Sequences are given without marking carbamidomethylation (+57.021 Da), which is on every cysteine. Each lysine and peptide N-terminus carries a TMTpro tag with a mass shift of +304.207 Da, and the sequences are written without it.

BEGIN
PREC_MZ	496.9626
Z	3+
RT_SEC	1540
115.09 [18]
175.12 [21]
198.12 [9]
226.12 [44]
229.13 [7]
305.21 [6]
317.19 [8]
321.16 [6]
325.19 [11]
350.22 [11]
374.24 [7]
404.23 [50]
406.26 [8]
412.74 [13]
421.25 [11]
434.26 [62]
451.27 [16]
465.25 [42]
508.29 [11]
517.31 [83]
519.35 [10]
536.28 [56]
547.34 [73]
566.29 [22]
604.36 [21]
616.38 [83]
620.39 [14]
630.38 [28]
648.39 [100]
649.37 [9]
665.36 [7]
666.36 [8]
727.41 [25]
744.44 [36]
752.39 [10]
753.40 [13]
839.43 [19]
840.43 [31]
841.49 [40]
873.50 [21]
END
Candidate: ELTPQVISAAR
Assignment confidence: 99%
Alternative assignments: none found
Calculated mass: 1487.8632 Da; Bond coverage: 9 of 10; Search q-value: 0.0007; Species: Mus musculus; Order not fixed by the main ion series: none
Labelled peaks:
y1: 175.12
y3: 317.19
y4: 404.23
y5: 517.31
y6: 616.38
y7: 744.44
y8: 841.49
y8 2+: 421.25
b1: 434.26
b2: 547.34
b3: 648.39
b5: 873.50
y2-NH3: 229.13
y7-NH3: 727.41
y8-NH3 2+: 412.74
b3-H2O: 630.38
a1: 406.26
a2: 519.35
a3: 620.39
internal PQ-CO: 198.12
internal PQ: 226.12
internal PQV: 325.19
whole tag: 305.21

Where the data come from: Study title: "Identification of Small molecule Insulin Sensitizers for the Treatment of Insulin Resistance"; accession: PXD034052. Biological source: Mus musculus. The sample: multiplex: pooled TMTpro-16plex channels of mixed experimental conditions. Digest: trypsin. Fragment spectra were generated by HCD and measured on Orbitrap Eclipse.